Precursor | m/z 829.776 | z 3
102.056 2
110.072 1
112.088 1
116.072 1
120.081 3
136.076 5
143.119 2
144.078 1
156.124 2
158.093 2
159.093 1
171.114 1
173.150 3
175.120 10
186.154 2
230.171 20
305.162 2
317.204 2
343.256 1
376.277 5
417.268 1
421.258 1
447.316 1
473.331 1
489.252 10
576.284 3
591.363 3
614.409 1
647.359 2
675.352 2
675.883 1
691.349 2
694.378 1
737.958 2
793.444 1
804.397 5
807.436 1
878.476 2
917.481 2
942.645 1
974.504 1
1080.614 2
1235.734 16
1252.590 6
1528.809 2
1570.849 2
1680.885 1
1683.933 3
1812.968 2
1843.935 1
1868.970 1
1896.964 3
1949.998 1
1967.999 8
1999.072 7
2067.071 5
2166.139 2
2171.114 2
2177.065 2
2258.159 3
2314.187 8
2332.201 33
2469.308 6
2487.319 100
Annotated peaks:
175.120	y1
421.258	y3
591.363	y5
807.436	y7
878.476	y8
1235.734	y9
675.883	y10²⁺
1570.849	y12
1683.933	y13
1812.968	y14
1999.072	y16
2171.114	y18
317.204	b1
489.252	b3
576.284	b4
675.352	b5
804.397	b6
917.481	b7
974.504	b8
1252.590	b10
1680.885	b12
1896.964	b14
1967.999	b15
2067.071	b16
2166.139	b17
158.093	y1-NH3
305.162	y2-NH3
1949.998	b15-H2O
647.359	a5
1868.970	a14
2487.319	precursor
102.056	E immonium
112.088	R-NH3 immonium
120.081	F immonium
136.076	Y immonium
230.171	cleaved tag
Likeliest peptide: [TMT6plex]-SGDSVELGYDK[TMT6plex]ASEAVVFR
Assignment confidence: 0.99
Bonds covered: 16 of 18
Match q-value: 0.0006
Organism: Cupriavidus necator

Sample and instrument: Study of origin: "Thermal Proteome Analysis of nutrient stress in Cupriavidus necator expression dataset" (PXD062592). The sample derives from Cupriavidus necator H16. Experimental condition: strain: H16; material: cells. The peptides result from digestion with trypsin. Acquisition was done on Q Exactive. The software merged each recognised isotope cluster into one peak at charge 1.